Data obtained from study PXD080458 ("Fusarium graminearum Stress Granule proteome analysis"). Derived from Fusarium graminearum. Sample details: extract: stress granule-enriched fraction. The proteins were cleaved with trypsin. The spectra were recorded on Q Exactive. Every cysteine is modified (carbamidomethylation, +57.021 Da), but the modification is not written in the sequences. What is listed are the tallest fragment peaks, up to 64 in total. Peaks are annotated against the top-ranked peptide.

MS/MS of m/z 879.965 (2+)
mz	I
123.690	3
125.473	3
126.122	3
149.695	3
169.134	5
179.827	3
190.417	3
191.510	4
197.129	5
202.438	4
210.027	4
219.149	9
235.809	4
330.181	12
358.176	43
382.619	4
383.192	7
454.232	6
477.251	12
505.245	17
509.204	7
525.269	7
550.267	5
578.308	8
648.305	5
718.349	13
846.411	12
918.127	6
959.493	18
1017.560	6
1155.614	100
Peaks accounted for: {"718.349": "y8", "846.411": "y9", "959.493": "y10", "1155.614": "y12", "578.308": "y12^2", "358.176": "b3", "505.245": "b4", "330.181": "a3", "477.251": "a4", "169.134": "int(VP-CO)", "197.129": "int(VP)"}
What it could be:
* [Gln->pyro-Glu]-QFVFVPVLQAASGGEAR [90%]
Molecular formula: C81H123N21O23
Matched intensity: 72%
Taxon: Gibberella zeae
Precursor neutral mass: 1757.915 Da
Stretches of unproven order: Q1-V3, P6-V7, A10-R17